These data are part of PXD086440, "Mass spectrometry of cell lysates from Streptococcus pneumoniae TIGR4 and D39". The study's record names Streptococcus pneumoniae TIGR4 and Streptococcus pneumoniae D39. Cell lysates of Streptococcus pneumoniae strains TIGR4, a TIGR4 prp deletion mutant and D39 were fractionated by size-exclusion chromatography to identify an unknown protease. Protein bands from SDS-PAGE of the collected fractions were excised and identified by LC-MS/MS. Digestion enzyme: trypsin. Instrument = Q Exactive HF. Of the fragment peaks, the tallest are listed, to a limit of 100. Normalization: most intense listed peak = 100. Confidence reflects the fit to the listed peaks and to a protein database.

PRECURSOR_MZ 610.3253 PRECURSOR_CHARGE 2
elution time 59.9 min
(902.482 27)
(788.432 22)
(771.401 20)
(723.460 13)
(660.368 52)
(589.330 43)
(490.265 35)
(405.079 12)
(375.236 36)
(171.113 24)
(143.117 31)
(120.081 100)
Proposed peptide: VAFNQAVDSIR (confidence 0.99)
Mods: none; Calculated monoisotopic mass: 1218.6357 Da; Matched intensity: 94%; Bond coverage: 7 of 10; Protein match: Alcohol dehydrogenase (SPD_0265, A0A0H2ZPZ1); Protein positions: 243-253; Neutral mass: 1218.636 Da; Residues whose order the peaks leave open: V1-A2, S9-R11
Peak identities: 120.081 [immonium F]; 143.117 [a2]; 171.113 [b2]; 375.236 [y3]; 490.265 [y4]; 589.330 [y5]; 660.368 [y6]; 771.401 [y7-NH3]; 788.432 [y7]; 902.482 [y8]